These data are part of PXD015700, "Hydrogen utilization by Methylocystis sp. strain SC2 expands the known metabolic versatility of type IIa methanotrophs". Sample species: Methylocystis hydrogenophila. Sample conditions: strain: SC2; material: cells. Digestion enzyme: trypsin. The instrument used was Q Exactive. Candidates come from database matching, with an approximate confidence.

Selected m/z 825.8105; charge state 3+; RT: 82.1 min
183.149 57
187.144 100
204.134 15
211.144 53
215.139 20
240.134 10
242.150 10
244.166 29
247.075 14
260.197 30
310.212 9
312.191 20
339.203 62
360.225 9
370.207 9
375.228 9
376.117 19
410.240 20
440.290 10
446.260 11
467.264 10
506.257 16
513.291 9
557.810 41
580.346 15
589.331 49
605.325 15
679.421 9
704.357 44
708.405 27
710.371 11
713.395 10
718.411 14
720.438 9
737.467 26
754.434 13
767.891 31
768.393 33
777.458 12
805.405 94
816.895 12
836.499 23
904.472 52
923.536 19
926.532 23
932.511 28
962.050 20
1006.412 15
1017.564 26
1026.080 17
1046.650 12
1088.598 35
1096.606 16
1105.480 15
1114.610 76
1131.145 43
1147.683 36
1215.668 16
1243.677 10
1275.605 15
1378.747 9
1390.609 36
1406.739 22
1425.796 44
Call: TIPLQAGLQKPLTPLVTDGTAGVGK
Estimated confidence: 0.99
Calculated mass: 2474.4108 Da; Intensity explained: 64%; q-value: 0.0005
Fragment matches: int IP-CO at 183.15 | a2 at 187.14 | y2 at 204.13 | int IP at 211.14 | b2 at 215.14 | int LQ at 242.15 | int PLV at 310.21 | b3 at 312.19 | int PLQ at 339.20 | y4 at 360.23 | int LQAG at 370.21 | int PLQA at 410.24 | int KPLT at 440.29 | int PLQAG at 467.26 | y12^2 at 557.81 | int PLQAGL at 580.35 | y7 at 589.33 | y8 at 704.36 | y15^2 at 713.40 | y23^3 at 754.43 | y9 at 805.41 | y10 at 904.47 | y19^2 at 926.53 | y20^2 at 962.05 | y11 at 1017.56 | y21^2 at 1026.08 | y12-H2O at 1096.61 | y12 at 1114.61 | y23^2 at 1131.15 | b11 at 1147.68 | y13 at 1215.67 | y15 at 1425.80